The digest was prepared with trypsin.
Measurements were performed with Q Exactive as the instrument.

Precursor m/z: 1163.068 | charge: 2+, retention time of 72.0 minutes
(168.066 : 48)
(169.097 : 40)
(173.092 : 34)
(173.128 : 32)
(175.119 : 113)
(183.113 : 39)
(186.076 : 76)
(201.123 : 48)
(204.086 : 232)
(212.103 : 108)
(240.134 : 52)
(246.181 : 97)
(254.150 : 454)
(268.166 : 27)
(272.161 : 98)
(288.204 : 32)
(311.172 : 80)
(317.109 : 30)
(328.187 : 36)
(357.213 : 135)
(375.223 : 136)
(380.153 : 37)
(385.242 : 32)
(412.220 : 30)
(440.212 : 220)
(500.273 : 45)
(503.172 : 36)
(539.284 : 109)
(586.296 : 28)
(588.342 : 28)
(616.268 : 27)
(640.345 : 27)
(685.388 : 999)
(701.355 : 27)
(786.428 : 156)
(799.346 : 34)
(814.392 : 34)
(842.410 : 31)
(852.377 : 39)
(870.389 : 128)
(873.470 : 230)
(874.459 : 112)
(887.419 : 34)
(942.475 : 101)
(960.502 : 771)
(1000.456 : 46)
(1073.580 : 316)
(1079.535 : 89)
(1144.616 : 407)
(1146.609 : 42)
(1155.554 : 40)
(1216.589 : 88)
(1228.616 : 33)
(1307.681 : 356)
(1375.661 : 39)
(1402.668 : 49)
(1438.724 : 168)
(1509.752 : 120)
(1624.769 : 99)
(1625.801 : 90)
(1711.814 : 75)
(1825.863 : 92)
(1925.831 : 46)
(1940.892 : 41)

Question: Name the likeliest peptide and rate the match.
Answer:
  ATVLDNSDAMYAISSTPNVEVK (99%)

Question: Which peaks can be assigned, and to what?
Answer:
y6+	685.388
y9+	960.502
b3-H2O+	254.150
y11+	1144.616
y12+	1307.681
y10+	1073.580
y8+	873.470
int PNVE	440.212
y13+	1438.724
y7+	786.428
y3+	375.223
y3-H2O+	357.213
b9-NH3+	870.389
y14+	1509.752
int PNVEV	539.284
int PN	212.103
y9-H2O+	942.475
y15+	1624.769
b3+	272.161
y2+	246.181
y17+	1825.863
int PNV	311.172
y16+	1711.814
int TV	201.123
b10-H2O+	1000.456
b5+	500.273
y18+	1940.892
int TV-H2O	183.113
int VLD	328.187
b2+	173.092
b9+	887.419
b8-NH3+	799.346
b4+	385.242
int TV-CO	173.128
int DNS	317.109
int TPNV	412.220
y5+	588.342
b7+	701.355

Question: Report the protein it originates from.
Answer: Uncharacterized protein (DPMN_015480, A0A9D4NB41), residues 393 to 414.

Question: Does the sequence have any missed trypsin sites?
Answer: No missed cleavages.